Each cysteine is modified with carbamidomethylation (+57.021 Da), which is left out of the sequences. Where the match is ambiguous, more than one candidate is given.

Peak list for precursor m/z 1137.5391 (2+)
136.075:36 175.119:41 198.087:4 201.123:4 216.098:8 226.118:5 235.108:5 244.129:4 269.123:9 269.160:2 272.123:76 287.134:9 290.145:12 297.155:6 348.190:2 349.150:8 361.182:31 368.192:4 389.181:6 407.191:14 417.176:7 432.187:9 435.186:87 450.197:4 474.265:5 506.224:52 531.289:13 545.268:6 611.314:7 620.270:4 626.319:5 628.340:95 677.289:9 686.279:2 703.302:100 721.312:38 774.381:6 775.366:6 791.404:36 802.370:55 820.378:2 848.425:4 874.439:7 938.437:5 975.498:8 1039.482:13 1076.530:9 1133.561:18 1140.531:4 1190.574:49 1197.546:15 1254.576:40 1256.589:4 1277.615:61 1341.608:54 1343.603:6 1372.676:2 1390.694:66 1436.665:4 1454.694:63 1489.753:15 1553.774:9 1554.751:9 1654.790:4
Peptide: [Carbamyl]-DLYANTVLSGGTTM[Oxidation]YPGIADR
Posterior probability: 0.90
Other possibilities: none
Molecular formula: C97H152N26O35S | Monoisotopic mass: 2273.0634 Da | Precursor mass error: +0.1 ppm | Share of listed intensity explained: 92% | Bond coverage: 19 of 20 | Neutral mass: 2273.064 Da | Order taken from the database: D1-L2
Peak labels:
175.119  y(1)
290.145  y(2)
361.182  y(3)
474.265  y(4)
531.289  y(5)
628.340  y(6)
791.404  y(7)
938.437  y(8)
1039.482  y(9)
1140.531  y(10)
1197.546  y(11)
1254.576  y(12)
1341.608  y(13)
1454.694  y(14)
272.123  b(2)
435.186  b(3)
506.224  b(4)
620.270  b(5)
721.312  b(6)
820.378  b(7)
611.314  y(6)-NH3
774.381  y(7)-NH3
874.439  y(8)-CH4SO
1076.530  y(10)-CH4SO
1133.561  y(11)-CH4SO
1190.574  y(12)-CH4SO
1277.615  y(13)-CH4SO
1390.694  y(14)-CH4SO
1489.753  y(15)-CH4SO
417.176  b(3)-H2O
703.302  b(6)-H2O
802.370  b(7)-H2O
244.129  a(2)
407.191  a(3)
198.087  int(NT-H2O)
201.123  int(TV)
216.098  int(NT)
235.108  int(YA)
269.123  int(ANT-H2O)
287.134  int(ANT)
348.190  int(LYA)
349.150  int(YAN)
450.197  int(YANT)
136.075  immonium Y

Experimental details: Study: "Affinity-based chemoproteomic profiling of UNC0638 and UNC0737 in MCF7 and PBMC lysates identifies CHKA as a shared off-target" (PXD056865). Organism: Homo sapiens. Experimental condition: strain: peripheral blood mononuclear cells; material: whole cell lysate; extract: affinity pull-down on immobilised UNC0965 (biotinylated UNC0638). Peptides were produced with trypsin as the protease. The data come from Q Exactive. Fragment m/z values are singly charged equivalents where a charge could be assigned, and as recorded otherwise.